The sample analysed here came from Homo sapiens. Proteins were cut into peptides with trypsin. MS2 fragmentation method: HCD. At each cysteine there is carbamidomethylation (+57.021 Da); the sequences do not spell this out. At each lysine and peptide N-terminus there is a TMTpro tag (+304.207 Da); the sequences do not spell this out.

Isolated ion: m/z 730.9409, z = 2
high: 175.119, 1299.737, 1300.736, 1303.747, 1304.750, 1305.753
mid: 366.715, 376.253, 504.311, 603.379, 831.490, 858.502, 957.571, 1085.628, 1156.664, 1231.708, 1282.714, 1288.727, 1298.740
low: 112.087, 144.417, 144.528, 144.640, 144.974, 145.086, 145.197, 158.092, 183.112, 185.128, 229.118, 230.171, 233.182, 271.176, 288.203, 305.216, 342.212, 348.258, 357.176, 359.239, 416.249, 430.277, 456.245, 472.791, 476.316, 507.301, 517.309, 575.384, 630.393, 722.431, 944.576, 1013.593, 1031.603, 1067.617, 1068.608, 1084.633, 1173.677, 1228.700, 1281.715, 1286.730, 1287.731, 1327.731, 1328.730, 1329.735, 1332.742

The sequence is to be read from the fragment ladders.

The precursor ion at m/z 730.9409 carries charge 2+, so its neutral mass is 1459.867 Da.

Beginning at water plus a proton (19.018), read the y ions from the C-terminus:
y1 175.119: +156.101 = R
y2 288.203: +113.084 = L/I
y3 359.239: +71.036 = A
y4 430.277: +71.038 = A
y5 517.309: +87.032 = S
y6 630.393: +113.084 = L/I
y8 858.502: +228.109 = possibly D + L/I, or E + V, or M + P (order not shown)
y9 957.571: +99.069 = V
y10 1085.628: +128.057 = Q
Last y -> MH+ (whole peptide): 375.25 = A with the terminal +304.21

b ladder as read from the N-terminus, with a proton (1.007) as the base:
b1 376.253: +375.246 = A with the terminal +304.21
b2 504.311: +128.058 = Q
b3 603.379: +99.068 = V
b5 831.490: +228.111 = possibly D + L/I, or E + V, or M + P (order not shown)
b6 944.576: +113.086 = L/I
b7 1031.603: +87.027 = S
b9 1173.677: +142.074 = maybe A + A
MH+ minus water minus the last b ion: 269.19 = possibly L/I + R (order not shown)

The steps fix AQV<gap 228.111>LSAALR, where a mass stands for residues that they leave open. Read L as L or I.

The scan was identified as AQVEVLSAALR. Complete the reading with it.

EV weighs 228.111, for the gap of 228.111.
Its calculated mass is 1459.868 Da, and the precursor gives 1459.867.

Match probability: 99%
Peak labels: 175.12: y1, 288.20: y2, 359.24: y3, 430.28: y4, 517.31: y5, 630.39: y6, 858.50: y8, 957.57: y9, 1085.63: y10, 376.25: b1, 504.31: b2, 603.38: b3, 831.49: b5, 944.58: b6, 1031.60: b7, 1173.68: b9, 158.09: y1-NH3, 271.18: y2-NH3, 342.21: y3-NH3, 1067.62: y10-H2O, 1068.61: y10-NH3, 1013.59: b7-H2O, 1084.63: b8-H2O, 348.26: a1, 476.32: a2, 575.38: a3, 722.43: precursor-NH3^2, 357.18: QVE internal, 456.25: QVEV internal, 112.09: Imm-R-NH3, 305.22: tag ion